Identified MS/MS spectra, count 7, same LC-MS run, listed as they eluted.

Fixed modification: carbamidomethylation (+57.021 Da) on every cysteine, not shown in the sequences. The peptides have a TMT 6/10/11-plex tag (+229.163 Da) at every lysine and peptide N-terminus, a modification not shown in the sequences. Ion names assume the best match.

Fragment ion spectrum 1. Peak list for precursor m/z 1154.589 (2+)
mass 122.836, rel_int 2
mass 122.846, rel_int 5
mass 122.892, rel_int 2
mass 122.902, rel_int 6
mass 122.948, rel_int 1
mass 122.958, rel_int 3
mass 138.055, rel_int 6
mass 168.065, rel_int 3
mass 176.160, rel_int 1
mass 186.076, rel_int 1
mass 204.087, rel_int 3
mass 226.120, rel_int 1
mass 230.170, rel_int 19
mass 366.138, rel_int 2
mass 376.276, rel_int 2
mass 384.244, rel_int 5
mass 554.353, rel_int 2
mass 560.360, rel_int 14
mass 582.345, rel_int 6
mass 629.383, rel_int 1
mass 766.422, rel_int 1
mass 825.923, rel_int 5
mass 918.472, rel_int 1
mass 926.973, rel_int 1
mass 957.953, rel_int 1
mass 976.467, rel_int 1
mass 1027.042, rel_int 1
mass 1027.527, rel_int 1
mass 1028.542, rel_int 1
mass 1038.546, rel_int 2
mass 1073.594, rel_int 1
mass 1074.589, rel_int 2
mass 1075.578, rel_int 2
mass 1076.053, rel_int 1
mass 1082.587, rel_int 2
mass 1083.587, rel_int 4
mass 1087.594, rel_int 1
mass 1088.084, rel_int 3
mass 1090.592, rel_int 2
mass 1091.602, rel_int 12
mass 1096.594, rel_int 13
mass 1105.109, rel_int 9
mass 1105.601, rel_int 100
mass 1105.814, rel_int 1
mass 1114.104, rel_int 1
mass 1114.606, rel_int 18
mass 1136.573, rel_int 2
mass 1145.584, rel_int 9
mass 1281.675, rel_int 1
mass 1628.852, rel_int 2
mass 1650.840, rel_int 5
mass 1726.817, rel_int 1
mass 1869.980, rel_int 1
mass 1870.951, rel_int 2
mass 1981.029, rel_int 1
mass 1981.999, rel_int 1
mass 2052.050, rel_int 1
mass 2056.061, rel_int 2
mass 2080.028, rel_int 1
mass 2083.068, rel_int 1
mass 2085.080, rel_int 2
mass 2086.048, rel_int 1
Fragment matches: y1 at 376.276; y3 at 560.360; y7 at 1027.527; y15 at 1726.817; b2 at 384.244; b4 at 582.345; b6 at 766.422; b9 at 1038.546; b12 at 1281.675; y4-H3PO4 at 629.383; y9-H3PO4 at 1073.594; y15-H3PO4 at 1628.852; b16-H3PO4 at 1650.840; b16-H3PO4++ at 825.923; b18-H2O++ at 957.953; a4 at 554.353; parent-H3PO4++ at 1105.601; parent-H2O++ at 1145.584; tag ion at 230.170
Candidate sequences:
1) PGPTPSGTNVGSSGRS(+79.97)PSK 95%
Modifications: phosphorylation on S16; Calculated mass: 2307.1626 Da

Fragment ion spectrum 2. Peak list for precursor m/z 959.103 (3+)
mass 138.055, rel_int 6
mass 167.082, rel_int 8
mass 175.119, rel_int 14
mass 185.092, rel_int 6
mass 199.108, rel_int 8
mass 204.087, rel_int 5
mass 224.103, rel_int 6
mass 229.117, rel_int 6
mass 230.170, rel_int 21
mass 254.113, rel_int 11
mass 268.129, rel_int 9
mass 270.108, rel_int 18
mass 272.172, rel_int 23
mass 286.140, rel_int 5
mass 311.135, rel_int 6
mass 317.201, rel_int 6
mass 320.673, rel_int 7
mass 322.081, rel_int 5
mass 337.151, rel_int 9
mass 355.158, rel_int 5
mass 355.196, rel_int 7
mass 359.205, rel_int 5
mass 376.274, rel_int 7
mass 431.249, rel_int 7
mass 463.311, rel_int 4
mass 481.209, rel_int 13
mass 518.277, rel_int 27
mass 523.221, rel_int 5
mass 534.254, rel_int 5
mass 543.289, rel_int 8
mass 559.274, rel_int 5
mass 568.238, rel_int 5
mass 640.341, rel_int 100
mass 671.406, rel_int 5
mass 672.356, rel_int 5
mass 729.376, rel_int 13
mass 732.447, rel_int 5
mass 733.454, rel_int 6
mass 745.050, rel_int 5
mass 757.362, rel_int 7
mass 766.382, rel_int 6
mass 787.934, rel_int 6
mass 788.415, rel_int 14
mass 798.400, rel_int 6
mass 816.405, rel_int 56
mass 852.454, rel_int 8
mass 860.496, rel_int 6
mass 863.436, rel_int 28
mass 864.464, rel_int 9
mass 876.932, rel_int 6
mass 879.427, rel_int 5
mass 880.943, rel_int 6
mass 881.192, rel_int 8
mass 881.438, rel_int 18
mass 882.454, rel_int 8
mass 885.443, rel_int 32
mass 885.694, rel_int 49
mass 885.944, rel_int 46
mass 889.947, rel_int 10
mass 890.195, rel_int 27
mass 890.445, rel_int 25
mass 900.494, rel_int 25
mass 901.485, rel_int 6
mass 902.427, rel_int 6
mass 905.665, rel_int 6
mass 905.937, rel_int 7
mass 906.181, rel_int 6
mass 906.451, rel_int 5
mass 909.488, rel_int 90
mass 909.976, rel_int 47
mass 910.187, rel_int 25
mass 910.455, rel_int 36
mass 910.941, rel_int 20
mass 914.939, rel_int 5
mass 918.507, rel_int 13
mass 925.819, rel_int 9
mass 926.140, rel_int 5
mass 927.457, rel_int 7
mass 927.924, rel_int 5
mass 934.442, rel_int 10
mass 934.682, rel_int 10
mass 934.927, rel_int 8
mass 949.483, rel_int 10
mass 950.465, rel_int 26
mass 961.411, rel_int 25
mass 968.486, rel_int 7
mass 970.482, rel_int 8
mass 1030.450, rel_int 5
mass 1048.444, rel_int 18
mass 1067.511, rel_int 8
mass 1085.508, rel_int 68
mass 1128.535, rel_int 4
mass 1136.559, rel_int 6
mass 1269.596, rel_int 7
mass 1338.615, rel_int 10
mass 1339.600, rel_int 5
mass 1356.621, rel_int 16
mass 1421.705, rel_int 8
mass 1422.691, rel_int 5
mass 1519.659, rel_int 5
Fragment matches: y1 at 175.119; y2 at 272.172; y3 at 359.205; y5 at 543.289; y6 at 640.341; y6++ at 320.673; y9 at 961.411; y9++ at 481.209; y10 at 1048.444; y15 at 1519.659; y21++ at 1030.450; b2 at 431.249; b3 at 518.277; b5 at 672.356; b6 at 729.376; b7 at 816.405; b9 at 970.482; b10 at 1085.508; b12 at 1269.596; b13 at 1356.621; y8-H3PO4 at 766.382; y9-H3PO4 at 863.436; y10-H3PO4 at 950.465; y12-H3PO4 at 1136.559; y15-H3PO4 at 1421.705; b7-H2O at 798.400; b10-H2O at 1067.511; b13-H2O at 1338.615; b13-NH3 at 1339.600; a7 at 788.415; internal SPT-H2O at 268.129; internal PGD at 270.108; internal SPT at 286.140; internal PGS(+79.97) at 322.081; internal PTSSVS at 559.274; tag ion at 230.170
Candidate sequences:
1) NSSPGGSPGDPSSPTSSVSPGS(+79.97)PPSSPR 98%
Modifications: phosphorylation on S22; Calculated mass: 2874.2872 Da

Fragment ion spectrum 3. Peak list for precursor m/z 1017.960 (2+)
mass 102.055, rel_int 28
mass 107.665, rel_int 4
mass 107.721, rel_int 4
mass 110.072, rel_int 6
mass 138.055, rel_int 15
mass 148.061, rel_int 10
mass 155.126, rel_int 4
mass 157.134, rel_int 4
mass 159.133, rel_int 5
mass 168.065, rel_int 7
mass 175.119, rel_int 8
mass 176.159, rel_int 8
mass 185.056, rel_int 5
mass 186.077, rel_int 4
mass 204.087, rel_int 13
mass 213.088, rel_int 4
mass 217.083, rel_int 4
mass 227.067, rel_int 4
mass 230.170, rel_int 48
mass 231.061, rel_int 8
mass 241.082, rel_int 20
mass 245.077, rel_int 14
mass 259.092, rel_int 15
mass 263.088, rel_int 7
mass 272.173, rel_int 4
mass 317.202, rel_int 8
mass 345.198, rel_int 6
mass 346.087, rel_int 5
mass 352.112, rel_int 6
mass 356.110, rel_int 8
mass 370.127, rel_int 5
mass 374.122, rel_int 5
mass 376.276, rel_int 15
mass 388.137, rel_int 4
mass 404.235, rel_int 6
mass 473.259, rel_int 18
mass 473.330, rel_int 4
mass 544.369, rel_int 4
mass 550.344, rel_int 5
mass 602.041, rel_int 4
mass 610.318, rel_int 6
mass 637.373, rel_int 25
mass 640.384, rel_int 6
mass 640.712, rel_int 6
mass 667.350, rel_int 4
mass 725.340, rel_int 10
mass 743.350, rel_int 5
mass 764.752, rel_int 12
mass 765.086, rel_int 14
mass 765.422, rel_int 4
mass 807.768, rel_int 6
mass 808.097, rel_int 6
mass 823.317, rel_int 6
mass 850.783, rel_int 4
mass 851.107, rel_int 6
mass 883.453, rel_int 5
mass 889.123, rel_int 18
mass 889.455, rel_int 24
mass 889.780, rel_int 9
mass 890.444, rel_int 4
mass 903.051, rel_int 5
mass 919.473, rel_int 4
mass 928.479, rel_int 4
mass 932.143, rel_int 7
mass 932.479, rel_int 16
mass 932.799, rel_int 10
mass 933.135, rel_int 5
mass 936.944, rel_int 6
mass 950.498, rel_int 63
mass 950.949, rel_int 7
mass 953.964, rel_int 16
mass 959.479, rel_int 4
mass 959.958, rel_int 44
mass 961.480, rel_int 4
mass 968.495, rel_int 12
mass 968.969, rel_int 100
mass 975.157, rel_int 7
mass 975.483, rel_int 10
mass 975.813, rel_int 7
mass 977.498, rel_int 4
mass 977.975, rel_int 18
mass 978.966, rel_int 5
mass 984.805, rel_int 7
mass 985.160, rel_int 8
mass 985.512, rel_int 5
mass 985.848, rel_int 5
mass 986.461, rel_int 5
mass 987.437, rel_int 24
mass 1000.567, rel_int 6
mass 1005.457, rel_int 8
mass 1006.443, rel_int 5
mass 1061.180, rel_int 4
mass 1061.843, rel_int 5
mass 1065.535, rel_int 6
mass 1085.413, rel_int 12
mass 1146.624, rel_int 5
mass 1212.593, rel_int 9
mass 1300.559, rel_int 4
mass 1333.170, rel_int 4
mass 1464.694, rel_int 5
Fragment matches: y1 at 376.276; y3 at 550.344; y4 at 637.373; y7 at 950.498; y8 at 1065.535; y9 at 1212.593; y11 at 1464.694; b1 at 317.202; b2 at 404.235; b5 at 823.317; b7 at 1085.413; y7-H2O at 932.479; b3-H3PO4 at 473.259; b4-H3PO4 at 610.318; b5-H3PO4 at 725.340; b7-H3PO4 at 987.437; b10-H3PO4 at 1300.559; parent-H3PO4++ at 968.969; H immonium at 110.072; tag ion at 230.170
Candidate sequences:
1) SSS(+79.97)HDFDPTDSSSK 98%
Modifications: phosphorylation on S3; Calculated mass: 2033.8985 Da

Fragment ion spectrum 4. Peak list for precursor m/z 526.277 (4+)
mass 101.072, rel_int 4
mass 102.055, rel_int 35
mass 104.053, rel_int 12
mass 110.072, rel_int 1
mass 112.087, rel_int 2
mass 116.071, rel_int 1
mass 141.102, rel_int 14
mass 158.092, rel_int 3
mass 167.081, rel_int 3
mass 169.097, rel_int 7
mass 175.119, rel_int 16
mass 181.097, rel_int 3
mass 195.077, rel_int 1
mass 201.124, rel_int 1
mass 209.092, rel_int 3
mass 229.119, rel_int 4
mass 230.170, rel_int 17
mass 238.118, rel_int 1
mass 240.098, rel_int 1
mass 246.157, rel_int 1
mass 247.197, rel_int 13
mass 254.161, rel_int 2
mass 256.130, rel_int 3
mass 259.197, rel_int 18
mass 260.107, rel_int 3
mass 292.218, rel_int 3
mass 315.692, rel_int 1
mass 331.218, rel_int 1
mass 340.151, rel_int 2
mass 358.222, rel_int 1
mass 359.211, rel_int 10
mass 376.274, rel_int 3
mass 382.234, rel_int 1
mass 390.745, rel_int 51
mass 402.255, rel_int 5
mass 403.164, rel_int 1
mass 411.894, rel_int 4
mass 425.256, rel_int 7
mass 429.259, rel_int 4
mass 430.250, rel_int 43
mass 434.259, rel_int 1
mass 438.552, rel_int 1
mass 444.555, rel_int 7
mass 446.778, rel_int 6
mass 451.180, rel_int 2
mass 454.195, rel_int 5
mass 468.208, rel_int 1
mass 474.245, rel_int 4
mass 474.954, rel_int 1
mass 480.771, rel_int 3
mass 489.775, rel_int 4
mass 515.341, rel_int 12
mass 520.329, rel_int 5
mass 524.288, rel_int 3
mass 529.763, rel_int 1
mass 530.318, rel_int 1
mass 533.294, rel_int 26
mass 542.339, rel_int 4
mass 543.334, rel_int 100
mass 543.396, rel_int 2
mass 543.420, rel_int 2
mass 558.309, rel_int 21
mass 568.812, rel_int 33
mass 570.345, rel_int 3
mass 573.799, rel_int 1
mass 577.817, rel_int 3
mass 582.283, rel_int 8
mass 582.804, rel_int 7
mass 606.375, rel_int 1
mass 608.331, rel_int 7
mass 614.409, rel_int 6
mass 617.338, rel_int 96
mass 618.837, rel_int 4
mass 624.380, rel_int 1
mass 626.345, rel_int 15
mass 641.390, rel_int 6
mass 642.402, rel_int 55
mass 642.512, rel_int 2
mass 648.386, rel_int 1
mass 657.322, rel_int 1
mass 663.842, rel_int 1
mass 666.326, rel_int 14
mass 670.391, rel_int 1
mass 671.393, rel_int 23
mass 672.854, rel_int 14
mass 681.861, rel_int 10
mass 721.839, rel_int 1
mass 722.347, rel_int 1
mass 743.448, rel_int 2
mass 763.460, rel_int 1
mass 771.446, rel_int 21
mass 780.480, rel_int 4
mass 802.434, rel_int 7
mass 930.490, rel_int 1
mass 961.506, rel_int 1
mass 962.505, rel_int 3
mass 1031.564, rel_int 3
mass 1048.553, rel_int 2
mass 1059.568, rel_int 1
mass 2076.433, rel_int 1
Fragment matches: y1 at 175.119; y2 at 246.157; y7 at 780.480; y7++ at 390.745; y8++ at 474.245; y10++ at 582.283; y12++ at 666.326; y12+++ at 444.555; b1 at 359.211; b2 at 430.250; b3 at 543.334; b4 at 642.402; b5 at 771.446; y1-NH3 at 158.092; y7-NH3 at 763.460; y7-NH3++ at 382.234; y8-H3PO4++ at 425.256; y9-H3PO4++ at 489.775; y9-H2O++ at 529.763; y10-H3PO4++ at 533.294; y11-H3PO4++ at 568.812; y12-H3PO4++ at 617.338; y12-H2O++ at 657.322; y13-H3PO4++ at 681.861; y13-H2O++ at 721.839; a1 at 331.218; a2 at 402.255; a3 at 515.341; a4 at 614.409; a5 at 743.448; internal PA-CO at 141.102; internal PA at 169.097; internal VE-CO at 201.124; internal VE at 229.119; internal PAS-H2O at 238.118; internal PR at 254.161; internal PAS at 256.130; internal PRPALA at 606.375; E immonium at 102.055; R-NH3 immonium at 112.087; tag ion at 230.170; y13-H2O++ iso1 at 722.347
Candidate sequences:
1) EALVEPASES(+79.97)PRPALAR 99%
Modifications: phosphorylation on S10; Calculated mass: 2101.0772 Da

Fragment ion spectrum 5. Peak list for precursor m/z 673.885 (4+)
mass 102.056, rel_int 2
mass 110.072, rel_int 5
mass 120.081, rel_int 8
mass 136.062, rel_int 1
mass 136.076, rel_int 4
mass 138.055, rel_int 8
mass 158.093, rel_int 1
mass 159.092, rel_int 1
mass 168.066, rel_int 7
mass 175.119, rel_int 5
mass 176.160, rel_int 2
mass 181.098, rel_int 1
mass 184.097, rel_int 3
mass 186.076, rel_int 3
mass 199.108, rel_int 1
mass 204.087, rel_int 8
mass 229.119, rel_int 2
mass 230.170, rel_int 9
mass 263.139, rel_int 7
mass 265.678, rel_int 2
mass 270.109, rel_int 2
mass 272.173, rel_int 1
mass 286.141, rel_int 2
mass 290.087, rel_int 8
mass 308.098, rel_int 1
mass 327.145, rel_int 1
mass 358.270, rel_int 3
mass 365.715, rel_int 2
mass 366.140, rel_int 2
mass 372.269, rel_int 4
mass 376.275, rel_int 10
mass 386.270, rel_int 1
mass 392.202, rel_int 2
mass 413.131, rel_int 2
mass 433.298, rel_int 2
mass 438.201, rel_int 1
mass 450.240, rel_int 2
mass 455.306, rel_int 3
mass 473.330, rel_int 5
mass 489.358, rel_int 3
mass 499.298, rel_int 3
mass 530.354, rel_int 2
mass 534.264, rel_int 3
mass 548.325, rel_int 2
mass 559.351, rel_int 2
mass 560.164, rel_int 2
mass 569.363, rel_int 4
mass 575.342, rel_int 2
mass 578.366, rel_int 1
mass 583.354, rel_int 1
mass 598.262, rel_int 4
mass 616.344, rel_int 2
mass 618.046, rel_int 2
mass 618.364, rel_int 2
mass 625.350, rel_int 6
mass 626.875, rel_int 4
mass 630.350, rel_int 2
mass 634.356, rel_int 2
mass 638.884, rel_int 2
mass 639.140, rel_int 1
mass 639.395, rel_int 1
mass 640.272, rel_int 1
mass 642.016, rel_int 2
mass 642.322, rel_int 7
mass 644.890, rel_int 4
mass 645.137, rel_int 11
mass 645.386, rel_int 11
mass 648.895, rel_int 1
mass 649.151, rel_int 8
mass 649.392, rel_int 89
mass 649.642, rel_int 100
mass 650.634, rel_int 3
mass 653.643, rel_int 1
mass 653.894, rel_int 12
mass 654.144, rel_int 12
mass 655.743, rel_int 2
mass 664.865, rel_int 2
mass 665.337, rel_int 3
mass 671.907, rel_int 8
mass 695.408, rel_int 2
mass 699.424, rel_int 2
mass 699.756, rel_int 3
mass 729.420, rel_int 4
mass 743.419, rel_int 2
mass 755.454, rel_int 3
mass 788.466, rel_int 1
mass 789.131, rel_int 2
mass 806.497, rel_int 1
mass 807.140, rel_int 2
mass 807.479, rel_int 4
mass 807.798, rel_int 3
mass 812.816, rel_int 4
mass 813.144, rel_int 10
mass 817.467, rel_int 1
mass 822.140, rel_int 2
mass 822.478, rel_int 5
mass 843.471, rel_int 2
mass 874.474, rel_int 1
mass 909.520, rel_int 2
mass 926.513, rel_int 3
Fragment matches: y1 at 175.119; y5 at 499.298; y6 at 630.350; y7 at 743.419; y10++ at 671.907; y11++ at 729.420; y13++ at 843.471; b1 at 386.270; b2++ at 372.269; y1-NH3 at 158.093; y15-H3PO4++ at 926.513; b4-H3PO4++ at 455.306; b6-H3PO4++ at 569.363; b7-H3PO4++ at 626.875; a1 at 358.270; parent-H3PO4++++ at 649.392; E immonium at 102.056; tag ion at 230.170; parent-H3PO4++++ iso1 at 649.642
Candidate sequences:
1) RKPS(+79.97)LDDLKELMPAVGR 99%
Modifications: phosphorylation on S4; Calculated mass: 2691.5115 Da

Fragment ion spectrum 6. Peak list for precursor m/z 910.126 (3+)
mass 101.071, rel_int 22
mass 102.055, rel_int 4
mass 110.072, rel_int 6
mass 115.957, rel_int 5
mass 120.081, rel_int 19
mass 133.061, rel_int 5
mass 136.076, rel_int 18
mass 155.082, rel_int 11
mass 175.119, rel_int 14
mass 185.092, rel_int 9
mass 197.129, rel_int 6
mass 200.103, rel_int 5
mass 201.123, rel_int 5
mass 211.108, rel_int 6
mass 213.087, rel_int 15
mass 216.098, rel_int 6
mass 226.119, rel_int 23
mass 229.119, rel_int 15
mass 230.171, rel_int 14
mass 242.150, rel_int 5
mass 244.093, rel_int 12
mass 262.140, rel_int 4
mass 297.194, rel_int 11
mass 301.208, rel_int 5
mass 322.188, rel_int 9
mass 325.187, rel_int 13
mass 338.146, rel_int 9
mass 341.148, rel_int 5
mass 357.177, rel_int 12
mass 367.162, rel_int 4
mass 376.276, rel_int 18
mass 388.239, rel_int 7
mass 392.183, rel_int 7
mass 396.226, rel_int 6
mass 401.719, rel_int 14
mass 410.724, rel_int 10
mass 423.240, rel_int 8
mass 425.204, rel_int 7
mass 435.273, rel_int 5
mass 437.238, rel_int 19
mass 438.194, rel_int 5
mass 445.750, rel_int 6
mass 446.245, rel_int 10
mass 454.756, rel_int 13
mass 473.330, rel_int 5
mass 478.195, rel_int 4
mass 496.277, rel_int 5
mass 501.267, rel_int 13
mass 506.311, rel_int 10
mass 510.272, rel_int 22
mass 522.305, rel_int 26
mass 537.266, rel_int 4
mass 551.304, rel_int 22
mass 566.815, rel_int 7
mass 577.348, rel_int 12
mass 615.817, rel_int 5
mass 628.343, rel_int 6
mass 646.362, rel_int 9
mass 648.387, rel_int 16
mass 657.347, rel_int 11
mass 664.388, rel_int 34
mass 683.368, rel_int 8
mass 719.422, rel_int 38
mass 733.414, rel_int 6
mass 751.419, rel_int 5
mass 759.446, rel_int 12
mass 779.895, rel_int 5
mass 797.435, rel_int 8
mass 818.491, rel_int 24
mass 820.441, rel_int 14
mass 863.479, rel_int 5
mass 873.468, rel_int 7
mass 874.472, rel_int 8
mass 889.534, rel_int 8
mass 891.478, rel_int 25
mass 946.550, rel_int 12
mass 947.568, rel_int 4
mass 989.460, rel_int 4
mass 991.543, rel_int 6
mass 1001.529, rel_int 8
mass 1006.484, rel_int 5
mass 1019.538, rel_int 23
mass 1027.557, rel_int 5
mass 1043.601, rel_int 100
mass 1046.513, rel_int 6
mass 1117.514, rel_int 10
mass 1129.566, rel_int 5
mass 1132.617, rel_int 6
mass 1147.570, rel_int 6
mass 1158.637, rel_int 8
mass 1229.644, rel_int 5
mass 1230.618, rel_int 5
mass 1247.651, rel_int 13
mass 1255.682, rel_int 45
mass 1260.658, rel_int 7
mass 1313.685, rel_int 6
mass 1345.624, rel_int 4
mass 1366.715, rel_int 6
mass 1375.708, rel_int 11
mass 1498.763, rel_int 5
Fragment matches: y1 at 175.119; y2 at 322.188; y3 at 435.273; y4 at 506.311; y5 at 577.348; y6 at 648.387; y7 at 719.422; y8 at 818.491; y9 at 889.534; y10 at 946.550; y11 at 1043.601; y11++ at 522.305; y12 at 1158.637; y13 at 1255.682; y13++ at 628.343; y15 at 1498.763; b1 at 301.208; b2 at 388.239; b3 at 551.304; b4 at 664.388; b5 at 751.419; b7 at 989.460; b8 at 1117.514; b10 at 1345.624; y14-NH3 at 1366.715; y14-H2O++ at 683.368; b5-H2O at 733.414; b6-H3PO4 at 820.441; b7-H3PO4 at 891.478; b8-H3PO4 at 1019.538; b9-H3PO4 at 1132.617; b10-H3PO4 at 1247.651; b11-H3PO4 at 1375.708; internal PG at 155.082; internal PD-CO at 185.092; internal AQ at 200.103; internal IS at 201.123; internal PD at 213.087; internal DQ-CO at 216.098; internal QP at 226.119; internal LD at 229.119; internal QL at 242.150; internal DQ at 244.093; internal PGAV at 325.187; internal DQP at 341.148; internal QLD at 357.177; internal PDPG at 367.162; internal PGAVA at 396.226; internal PDPGAV at 537.266; Q immonium at 101.071; F immonium at 120.081; Y immonium at 136.076; tag ion at 230.171
Candidate sequences:
1) ASYISS(+79.97)AQLDQPDPGAVAAAAIFR 85%
2) ASYIS(+79.97)SAQLDQPDPGAVAAAAIFR 10%
Same sequence; the site is what is uncertain.
Modifications: phosphorylation on S6; Calculated mass: 2727.3472 Da

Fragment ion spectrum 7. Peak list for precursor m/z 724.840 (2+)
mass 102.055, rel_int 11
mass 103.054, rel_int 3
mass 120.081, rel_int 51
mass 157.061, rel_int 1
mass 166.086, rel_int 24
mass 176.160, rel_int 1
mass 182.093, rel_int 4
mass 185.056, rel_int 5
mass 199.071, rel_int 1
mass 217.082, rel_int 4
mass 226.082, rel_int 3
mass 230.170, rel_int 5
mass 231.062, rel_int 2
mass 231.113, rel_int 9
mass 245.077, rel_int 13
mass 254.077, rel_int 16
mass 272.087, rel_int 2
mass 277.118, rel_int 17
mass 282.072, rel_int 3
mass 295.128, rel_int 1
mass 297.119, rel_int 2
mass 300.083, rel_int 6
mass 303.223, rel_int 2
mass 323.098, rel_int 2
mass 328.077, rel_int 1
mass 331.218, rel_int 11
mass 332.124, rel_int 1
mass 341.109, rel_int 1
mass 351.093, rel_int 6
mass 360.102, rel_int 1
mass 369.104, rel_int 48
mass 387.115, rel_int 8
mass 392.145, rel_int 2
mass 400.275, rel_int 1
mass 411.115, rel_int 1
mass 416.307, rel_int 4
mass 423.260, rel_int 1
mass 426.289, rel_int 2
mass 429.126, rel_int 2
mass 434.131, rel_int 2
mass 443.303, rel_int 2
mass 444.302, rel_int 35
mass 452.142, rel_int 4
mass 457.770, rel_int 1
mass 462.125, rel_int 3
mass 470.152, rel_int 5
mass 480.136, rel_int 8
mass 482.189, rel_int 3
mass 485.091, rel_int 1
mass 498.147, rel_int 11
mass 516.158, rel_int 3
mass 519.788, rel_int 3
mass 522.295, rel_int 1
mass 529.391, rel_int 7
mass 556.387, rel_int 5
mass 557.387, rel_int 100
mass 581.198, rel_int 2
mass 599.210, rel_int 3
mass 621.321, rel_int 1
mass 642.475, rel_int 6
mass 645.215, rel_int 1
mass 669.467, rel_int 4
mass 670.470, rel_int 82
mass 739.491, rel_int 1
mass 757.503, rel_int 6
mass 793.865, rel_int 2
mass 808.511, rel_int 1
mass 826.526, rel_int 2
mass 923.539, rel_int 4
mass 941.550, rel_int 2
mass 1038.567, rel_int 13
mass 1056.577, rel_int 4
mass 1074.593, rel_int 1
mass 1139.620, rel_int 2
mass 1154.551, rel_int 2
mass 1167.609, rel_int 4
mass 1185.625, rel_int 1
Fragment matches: y1 at 166.086; y2 at 295.128; b1 at 331.218; b2 at 444.302; b3 at 557.387; b4 at 670.470; b5 at 757.503; b8 at 1154.551; y2-H2O at 277.118; y3-H2O at 392.145; b2-H2O at 426.289; b5-H2O at 739.491; b6-H3PO4 at 826.526; b7-H3PO4 at 941.550; b8-H3PO4 at 1056.577; b9-H3PO4 at 1185.625; a1 at 303.223; a2 at 416.307; a3 at 529.391; a4 at 642.475; internal DE-CO at 217.082; internal DD at 231.062; internal DE at 245.077; internal DDE at 360.102; internal SS(+79.97)DD at 485.091; E immonium at 102.055; F immonium at 120.081; tag ion at 230.170
Candidate sequences:
1) TLLLSS(+79.97)DDEF 98%
Modifications: phosphorylation on S6; Calculated mass: 1447.6686 Da

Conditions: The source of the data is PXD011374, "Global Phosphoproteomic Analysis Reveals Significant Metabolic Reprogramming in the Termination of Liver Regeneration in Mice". The sample comes from Mus musculus. The study maps protein phosphorylation in mouse liver at day 5 after partial hepatectomy, the termination phase of liver regeneration. It compares this with control liver. Samples were TMT-labelled and pooled, fractionated by high-pH reverse-phase chromatography, and phosphopeptides were enriched before LC-MS/MS. Liver lysed in 8 M urea, reduced, alkylated and trypsin-digested. Peptides TMT-labelled and pooled, fractionated by high-pH reverse-phase HPLC into 12 fractions, IMAC phosphopeptide enrichment, then LC-MS/MS on a Q Exactive Plus. Experimental condition: material: liver; extract: phosphopeptides (IMAC enrichment). Digestion protease: trypsin. Fragment spectra were generated by HCD and measured on Q Exactive Plus.